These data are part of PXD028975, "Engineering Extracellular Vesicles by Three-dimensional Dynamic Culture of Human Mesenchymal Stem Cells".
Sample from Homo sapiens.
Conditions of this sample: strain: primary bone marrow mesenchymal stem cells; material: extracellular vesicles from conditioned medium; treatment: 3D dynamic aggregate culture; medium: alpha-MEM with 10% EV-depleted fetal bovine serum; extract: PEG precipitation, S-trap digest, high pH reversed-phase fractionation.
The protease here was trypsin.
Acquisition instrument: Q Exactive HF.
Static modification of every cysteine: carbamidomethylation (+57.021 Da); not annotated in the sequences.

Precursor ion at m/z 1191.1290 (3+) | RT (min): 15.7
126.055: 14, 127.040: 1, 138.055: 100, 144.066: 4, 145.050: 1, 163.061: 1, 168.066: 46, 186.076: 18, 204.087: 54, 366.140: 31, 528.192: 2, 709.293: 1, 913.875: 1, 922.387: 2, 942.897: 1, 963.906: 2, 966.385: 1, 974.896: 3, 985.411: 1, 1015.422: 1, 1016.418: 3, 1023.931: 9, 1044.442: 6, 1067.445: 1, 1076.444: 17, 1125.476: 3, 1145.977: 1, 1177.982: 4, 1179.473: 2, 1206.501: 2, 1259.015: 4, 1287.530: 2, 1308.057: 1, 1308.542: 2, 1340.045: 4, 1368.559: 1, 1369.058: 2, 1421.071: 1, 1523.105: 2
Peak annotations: no ion series assigned
Peptide matches: unknown
Measured neutral mass: 3570.365 Da